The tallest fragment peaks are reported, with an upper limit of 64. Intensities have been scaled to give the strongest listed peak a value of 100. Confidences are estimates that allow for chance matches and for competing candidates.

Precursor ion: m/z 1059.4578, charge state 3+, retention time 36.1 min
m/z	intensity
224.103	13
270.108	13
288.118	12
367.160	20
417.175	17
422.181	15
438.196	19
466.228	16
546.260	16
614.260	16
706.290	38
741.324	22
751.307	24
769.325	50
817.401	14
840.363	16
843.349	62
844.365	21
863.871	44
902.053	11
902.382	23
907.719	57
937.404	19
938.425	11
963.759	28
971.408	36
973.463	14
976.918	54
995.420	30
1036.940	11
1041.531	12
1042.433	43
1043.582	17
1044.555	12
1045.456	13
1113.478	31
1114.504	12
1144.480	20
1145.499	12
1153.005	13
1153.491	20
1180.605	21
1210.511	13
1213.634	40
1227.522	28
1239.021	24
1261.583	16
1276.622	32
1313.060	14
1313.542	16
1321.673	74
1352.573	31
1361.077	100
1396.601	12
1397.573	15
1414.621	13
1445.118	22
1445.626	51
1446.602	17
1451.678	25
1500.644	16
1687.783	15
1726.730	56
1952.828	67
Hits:
1. EGTPAPFGDQSHPEPESWNAAQHC[Carbamidomethyl]QQDR	99%
Elemental formula: C133H190N42O48S; Monoisotopic mass: 3175.3438 Da; Mass error: +2.4 ppm; Share of listed intensity explained: 55%; Protein: Extracellular matrix protein 1 (ECM1, Q16610); Residues: 128-155
Marked peaks: b3-H2O 270.108 | b3 288.118 | b4-H2O 367.160 | internal PFGD 417.175 | y6²⁺ 422.181 | b5-H2O 438.196 | y4 546.260 | y10²⁺ 614.260 | y5 706.290 | y6 843.349 | y14²⁺ 863.871 | y7 971.408 | y16²⁺ 976.918 | y17-NH3²⁺ 1036.940 | y8 1042.433 | y17²⁺ 1045.456 | y9 1113.478 | y19-NH3²⁺ 1144.480 | y19²⁺ 1153.005 | y20²⁺ 1210.511 | y10 1227.522 | y21²⁺ 1239.021 | y23-NH3²⁺ 1352.573 | y23²⁺ 1361.077 | y24²⁺ 1396.601 | y25²⁺ 1445.118 | y25²⁺ M+1 1445.626 | y12 1500.644 | y14 1726.730 | y16 1952.828

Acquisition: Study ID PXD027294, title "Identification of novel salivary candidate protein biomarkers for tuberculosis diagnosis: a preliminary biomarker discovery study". Material from Homo sapiens was analysed. Recorded for this sample: material: saliva. The peptides result from digestion with trypsin. MS2 spectra: HCD, acquired on Q Exactive.